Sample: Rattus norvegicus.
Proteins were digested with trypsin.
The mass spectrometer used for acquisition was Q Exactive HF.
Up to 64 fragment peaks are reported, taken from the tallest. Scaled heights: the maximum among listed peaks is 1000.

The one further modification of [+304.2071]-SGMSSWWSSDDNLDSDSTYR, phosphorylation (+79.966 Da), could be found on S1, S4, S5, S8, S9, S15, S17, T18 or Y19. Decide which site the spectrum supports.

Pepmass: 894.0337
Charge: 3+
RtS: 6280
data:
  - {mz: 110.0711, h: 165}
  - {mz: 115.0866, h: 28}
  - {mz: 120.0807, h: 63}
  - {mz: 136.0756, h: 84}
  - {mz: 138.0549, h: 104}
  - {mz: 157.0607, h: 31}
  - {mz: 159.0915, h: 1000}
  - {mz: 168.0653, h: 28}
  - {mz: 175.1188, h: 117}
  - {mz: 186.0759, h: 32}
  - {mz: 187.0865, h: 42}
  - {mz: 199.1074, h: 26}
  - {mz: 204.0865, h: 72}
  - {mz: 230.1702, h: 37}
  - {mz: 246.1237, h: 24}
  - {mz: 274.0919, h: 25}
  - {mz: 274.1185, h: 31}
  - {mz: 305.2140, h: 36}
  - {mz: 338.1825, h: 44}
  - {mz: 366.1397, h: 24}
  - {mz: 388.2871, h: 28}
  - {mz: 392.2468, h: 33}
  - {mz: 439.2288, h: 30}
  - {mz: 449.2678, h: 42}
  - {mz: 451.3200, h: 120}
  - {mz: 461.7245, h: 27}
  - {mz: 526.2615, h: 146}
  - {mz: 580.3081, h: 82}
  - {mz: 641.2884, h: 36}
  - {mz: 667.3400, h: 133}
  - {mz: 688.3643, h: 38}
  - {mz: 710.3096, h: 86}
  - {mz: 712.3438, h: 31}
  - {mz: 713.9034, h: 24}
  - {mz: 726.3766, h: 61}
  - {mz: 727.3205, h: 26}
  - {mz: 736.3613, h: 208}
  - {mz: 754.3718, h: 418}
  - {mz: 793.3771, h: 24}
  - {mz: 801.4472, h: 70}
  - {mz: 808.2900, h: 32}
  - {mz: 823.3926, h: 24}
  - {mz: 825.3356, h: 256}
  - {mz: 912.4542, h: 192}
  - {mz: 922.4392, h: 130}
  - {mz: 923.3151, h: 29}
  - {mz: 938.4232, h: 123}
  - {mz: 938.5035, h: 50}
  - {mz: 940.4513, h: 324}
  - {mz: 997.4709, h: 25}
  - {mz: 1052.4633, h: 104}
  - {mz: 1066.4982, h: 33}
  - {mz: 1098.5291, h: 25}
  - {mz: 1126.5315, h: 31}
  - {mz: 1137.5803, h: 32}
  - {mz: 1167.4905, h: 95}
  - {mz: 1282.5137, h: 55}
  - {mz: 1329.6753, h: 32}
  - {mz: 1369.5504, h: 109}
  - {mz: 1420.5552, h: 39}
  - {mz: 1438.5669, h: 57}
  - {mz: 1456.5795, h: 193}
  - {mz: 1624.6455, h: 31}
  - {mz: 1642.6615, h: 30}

There is a fit between y4 at 526.2615 and y5 at 641.2884 and S15, and none between y4 at 526.2615 and y5 at 641.2884 and S17. Localization to S15 is in line with y3 at 439.2288, y4 at 526.2615 and y5 at 641.2884; localization to T18 is not. The modification must be on S15, not on Y19, to fit y2 at 338.1825, y4 at 526.2615 and y5 at 641.2884. The modification is assigned to S15: [+304.2071]-SGMSSWWSSDDNLDS[+79.9663]DSTYR.

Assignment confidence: secure
Explained peaks: y1 = 175.1188; y2 = 338.1825; y3 = 439.2288; y4 = 526.2615; y5 = 641.2884; y6 = 808.2900; y7 = 923.3151; b1 = 392.2468; b2 = 449.2678; b3 = 580.3081; b4 = 667.3400; b5 = 754.3718; b6 = 940.4513; b7 = 1126.5315; y6-H3PO4 = 710.3096; y7-H3PO4 = 825.3356; y8-H3PO4 = 938.4232; y9-H3PO4 = 1052.4633; y10-H3PO4 = 1167.4905; y11-H3PO4 = 1282.5137; y12-H3PO4 = 1369.5504; y13-H3PO4 = 1456.5795; y14-H3PO4 = 1642.6615; b5-H2O = 736.3613; b6-H2O = 922.4392; a5 = 726.3766; a6 = 912.4542; a7 = 1098.5291; int. SW-CO = 246.1237; int. SW = 274.1185; imm(Y) = 136.0756; imm(W) = 159.0915; intact tag = 305.2140